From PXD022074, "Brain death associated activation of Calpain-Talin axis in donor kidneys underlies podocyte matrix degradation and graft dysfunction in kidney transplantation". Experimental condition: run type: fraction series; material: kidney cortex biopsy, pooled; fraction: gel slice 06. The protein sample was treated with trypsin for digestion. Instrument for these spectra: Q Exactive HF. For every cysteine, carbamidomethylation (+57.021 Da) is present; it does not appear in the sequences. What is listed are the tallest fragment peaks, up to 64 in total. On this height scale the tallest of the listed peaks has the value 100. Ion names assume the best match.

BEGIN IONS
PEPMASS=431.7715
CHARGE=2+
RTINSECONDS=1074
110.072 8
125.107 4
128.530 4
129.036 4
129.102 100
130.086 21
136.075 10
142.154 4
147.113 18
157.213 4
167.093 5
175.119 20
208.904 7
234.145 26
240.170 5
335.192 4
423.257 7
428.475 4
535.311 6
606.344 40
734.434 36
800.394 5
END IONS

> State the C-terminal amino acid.
It is lysine (K).

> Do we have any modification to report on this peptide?
No reportable modification.

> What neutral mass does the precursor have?
Subtract 1.00728 from the m/z and multiply the result by 2: 861.528 Da.

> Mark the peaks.
y1-H2O = 129.102 | y1-NH3 = 130.086 | y1 = 147.113 | y2 = 234.145 | b2-NH3 = 240.170 | y3 = 335.192 | precursor-NH3^2+ = 423.257 | y5 = 535.311 | y6 = 606.344 | y7 = 734.434

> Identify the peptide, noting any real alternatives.
1. KKASLTSK (99%)

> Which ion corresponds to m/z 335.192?
The peak at m/z 335.192 comes from y3, that is, the last 3 residues (TSK), charge 1+.

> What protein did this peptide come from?
Ubiquitin-associated protein 2-like (UBAP2L, Q14157), residues 490 to 497.

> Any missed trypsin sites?
2 (after K1 and K2).